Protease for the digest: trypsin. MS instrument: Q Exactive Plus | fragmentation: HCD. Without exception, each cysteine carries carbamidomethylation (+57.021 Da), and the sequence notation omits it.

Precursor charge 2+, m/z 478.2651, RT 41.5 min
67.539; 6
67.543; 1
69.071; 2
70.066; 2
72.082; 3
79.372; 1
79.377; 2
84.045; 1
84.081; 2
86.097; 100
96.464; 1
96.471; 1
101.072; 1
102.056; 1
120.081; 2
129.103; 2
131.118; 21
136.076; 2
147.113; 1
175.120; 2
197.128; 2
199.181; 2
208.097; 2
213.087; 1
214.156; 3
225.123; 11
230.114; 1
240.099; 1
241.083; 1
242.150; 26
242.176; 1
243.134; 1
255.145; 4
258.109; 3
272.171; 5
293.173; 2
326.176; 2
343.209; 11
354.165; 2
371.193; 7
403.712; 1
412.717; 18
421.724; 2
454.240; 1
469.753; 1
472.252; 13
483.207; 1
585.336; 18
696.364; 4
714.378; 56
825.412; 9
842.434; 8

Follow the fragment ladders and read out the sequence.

The precursor at m/z 478.2651 with charge 2+ has a neutral mass of 954.516 Da.

y ions in order from the C-terminus, measured from water plus a proton (19.018):
y1 175.120: +156.102 = R
y2 272.171: +97.051 = P
y3 343.209: +71.038 = A
y4 472.252: +129.043 = E
y5 585.336: +113.084 = L/I
y6 714.378: +129.042 = E
y7 842.434: +128.056 = Q
Step from the final y ion to the whole peptide (MH+): 113.09 = L/I

b series read N-terminus first; origin at a proton (1.007):
b2 242.150: +241.143 = a gap that fits L/I + Q (order open)
b3 371.193: +129.043 = E

Answer: the peptide is IQEIEAPR, with calculated mass 954.513 Da. The ladders do not distinguish L from I.

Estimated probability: 99%
Fragment matches: y1 = 175.12, y2 = 272.17, y3 = 343.21, y4 = 472.25, y5 = 585.34, y5^2+ = 293.17, y6 = 714.38, y7 = 842.43, y7^2+ = 421.72, b2 = 242.15, b3 = 371.19, y2-NH3 = 255.15, y4-H2O = 454.24, y6-H2O = 696.36, y7-NH3 = 825.41, y7-H2O^2+ = 412.72, b2-NH3 = 225.12, b3-NH3 = 354.17, a2 = 214.16, parent-NH3^2+ = 469.75, internal QE-CO = 230.11, internal QE-H2O = 240.10, internal EI = 243.13, internal QE = 258.11, imm P = 70.07, imm E-H2O = 84.05, imm L/I = 86.10, imm Q = 101.07, imm E = 102.06